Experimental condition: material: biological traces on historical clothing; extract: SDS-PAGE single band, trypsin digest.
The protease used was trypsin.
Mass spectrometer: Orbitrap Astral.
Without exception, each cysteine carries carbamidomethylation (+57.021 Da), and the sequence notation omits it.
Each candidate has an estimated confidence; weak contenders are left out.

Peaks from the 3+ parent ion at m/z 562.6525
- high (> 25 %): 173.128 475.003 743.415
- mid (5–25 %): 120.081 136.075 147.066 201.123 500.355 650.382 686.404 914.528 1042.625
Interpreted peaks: 500.355 (y(4)), 914.528 (y(8)), 1042.625 (y(9)), 650.382 (y(12)++), 743.415 (y(14)++), 201.123 (b(2)), 173.128 (a(2))
Potential peptides:
1) SLDAASVKDADILLVR (fairly high, 90%)
Formula: C73H128N20O25
Theoretical neutral mass: 1684.9359 Da
Precursor mass error: -0.2 ppm
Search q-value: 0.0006
Residues the ladder does not order: S1-L2, D3-A4, A5-V7, D9-I12, L13-R16